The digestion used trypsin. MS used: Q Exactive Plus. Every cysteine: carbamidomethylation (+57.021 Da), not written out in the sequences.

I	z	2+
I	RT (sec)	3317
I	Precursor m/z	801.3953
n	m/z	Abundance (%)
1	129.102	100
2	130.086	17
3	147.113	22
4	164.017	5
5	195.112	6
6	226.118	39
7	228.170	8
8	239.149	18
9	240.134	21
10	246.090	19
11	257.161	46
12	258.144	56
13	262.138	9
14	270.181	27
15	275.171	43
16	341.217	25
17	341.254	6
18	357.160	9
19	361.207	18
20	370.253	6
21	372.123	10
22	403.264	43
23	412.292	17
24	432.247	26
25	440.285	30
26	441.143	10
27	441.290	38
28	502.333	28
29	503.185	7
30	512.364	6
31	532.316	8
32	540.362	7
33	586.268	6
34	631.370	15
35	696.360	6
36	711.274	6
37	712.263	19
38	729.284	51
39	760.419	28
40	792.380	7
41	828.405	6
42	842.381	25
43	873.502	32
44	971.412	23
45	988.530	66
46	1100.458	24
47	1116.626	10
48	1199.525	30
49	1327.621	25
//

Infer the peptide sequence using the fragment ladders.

Given a precursor m/z of 801.3953 and a charge of 2+, the neutral mass equals 1600.776 Da.

Start at 19.018 (water plus a proton) and follow the y series from the C-terminus:
y1 147.113: +128.095 = K
y2 275.171: +128.058 = Q
y3 403.264: +128.093 = K
y4 502.333: +99.069 = V
y5 631.370: +129.037 = E
y6 760.419: +129.049 = E
y7 873.502: +113.083 = L/I
y8 988.530: +115.028 = D
y9 1116.626: +128.096 = K
Last y ion to MH+: 485.16 = an unread stretch

b series, read from the N-terminus, starting from a proton (1.007):
b 372.123: +371.116 = an unread stretch
b 729.284: +357.161 = an unread stretch
b 971.412: +242.128 = perhaps E + L/I, or K + N (order unknown)
b 1100.458: +129.046 = E
b 1199.525: +99.067 = V
b 1327.621: +128.096 = K
Difference between MH+ less water and the last b ion: 256.15 = perhaps K + Q (order unknown)

The complement of y 1116.626 lies 114.04 from b 372.123: N

The steps fix (371.116 Da)NKDLEEVKQK, where a mass stands for residues that they leave open. L = Leu or Ile.

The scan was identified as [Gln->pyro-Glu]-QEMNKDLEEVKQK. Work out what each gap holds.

371.116 Da is [Gln->pyro-Glu]-QEM, whose residues add up to 371.115.
Its calculated mass is 1600.777 Da, and the precursor gives 1600.776.

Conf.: 0.99
Ion assignments: y1-H2O at 129.10; y1-NH3 at 130.09; y1 at 147.11; int(VK) at 228.17; int(MN) at 246.09; y2-H2O at 257.16; y2-NH3 at 258.14; y2 at 275.17; b3 at 372.12; y3 at 403.26; y4 at 502.33; y5 at 631.37; b6-H2O at 711.27; b6-NH3 at 712.26; b6 at 729.28; y6 at 760.42; precursor-H2O 2+ at 792.38; y7 at 873.50; b8 at 971.41; y8 at 988.53; b9 at 1100.46; y9 at 1116.63; b10 at 1199.53; b11 at 1327.62